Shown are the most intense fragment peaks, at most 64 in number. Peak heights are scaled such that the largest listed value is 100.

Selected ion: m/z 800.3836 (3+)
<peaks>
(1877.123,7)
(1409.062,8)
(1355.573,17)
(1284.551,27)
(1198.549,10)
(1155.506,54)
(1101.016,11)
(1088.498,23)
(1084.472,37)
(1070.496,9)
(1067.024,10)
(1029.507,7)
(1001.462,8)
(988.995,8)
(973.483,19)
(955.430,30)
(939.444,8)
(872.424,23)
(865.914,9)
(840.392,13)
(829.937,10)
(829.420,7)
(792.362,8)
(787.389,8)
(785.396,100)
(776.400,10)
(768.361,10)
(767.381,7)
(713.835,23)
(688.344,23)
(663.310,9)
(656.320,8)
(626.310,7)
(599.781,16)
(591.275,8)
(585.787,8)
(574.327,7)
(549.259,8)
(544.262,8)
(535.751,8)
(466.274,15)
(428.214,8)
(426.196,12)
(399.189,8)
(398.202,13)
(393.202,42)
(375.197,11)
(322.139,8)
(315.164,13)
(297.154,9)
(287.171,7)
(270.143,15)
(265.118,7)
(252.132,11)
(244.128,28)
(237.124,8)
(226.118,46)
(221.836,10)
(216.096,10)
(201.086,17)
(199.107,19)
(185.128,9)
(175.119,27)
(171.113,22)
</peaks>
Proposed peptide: TPAQWRENSQLDTSPPCLGGNK
Est. probability: 99%
Modifications: none
Monoisotopic mass: 2398.1336 Da
Mass error: -1.9 ppm
Share of listed intensity explained: 45%
Backbone bonds with an ion: 11 of 21
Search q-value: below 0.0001
Protein match: BolA-like protein 1 (BOLA1, Q9Y3E2)
Protein positions: 110-131
Protein's organism: Homo sapiens
Observed mass: 2398.129 Da
Annotation:
171.113: a2
199.107: b2
216.096: int(SQ)
244.128: y2-NH3
252.132: b3-H2O
270.143: b3
297.154: int(PAQ)
375.197: y4
393.202: y8++
398.202: b4
535.751: b9++
599.781: b10++
656.320: b11++
688.344: y7
713.835: b12++
768.361: y8-NH3
785.396: y8
872.424: y9
1001.462: y18++
1070.496: b9
1088.498: y11
1101.016: y20++
1198.549: b10

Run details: Species of origin: Homo sapiens. The study asks which proteins interact with the previously uncharacterised protein CYYR1. HEK293 cells were transfected with GFP-CYYR1 or GFP alone, and lysates were purified on GFP-Trap resin and compared by label-free quantitative proteomics, with five biological replicates per condition. The sample: strain: HEK293; material: cell lysate; extract: GFP-Trap affinity pull-down. Digestion of the proteins employed trypsin. Instrument: Q Exactive HF-X (fragmentation by HCD).